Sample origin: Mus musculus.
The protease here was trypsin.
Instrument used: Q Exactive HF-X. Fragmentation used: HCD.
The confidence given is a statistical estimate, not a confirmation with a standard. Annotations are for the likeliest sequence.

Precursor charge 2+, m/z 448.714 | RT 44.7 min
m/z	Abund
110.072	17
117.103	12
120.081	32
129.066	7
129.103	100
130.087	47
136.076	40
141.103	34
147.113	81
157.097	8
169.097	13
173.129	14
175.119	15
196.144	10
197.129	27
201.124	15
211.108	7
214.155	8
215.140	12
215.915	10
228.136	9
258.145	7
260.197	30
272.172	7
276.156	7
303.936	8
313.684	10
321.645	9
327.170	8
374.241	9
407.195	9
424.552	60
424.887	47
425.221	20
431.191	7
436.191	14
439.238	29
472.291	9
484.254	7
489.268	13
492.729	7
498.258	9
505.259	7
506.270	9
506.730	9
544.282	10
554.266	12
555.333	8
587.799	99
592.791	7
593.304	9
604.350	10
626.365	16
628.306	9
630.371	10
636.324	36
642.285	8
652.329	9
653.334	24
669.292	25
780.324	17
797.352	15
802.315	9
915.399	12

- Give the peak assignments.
  147.113 [y1 +K], 276.156 [y2 +E], 407.195 [y3 +M], 554.266 [y4 +F], 669.292 [y5 +D], 797.352 [y6 +Q], 228.136 [b2 +VQ], 129.103 [y1-H2O], 130.087 [y1-NH3], 258.145 [y2-H2O], 780.324 [y6-NH3], 211.108 [b2-NH3], 120.081 [imm F]

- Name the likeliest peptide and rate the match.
    VQDFMEK (secure)

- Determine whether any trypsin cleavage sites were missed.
  The peptide contains none.

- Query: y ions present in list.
  y1, y2, y3, y4, y5 and y6.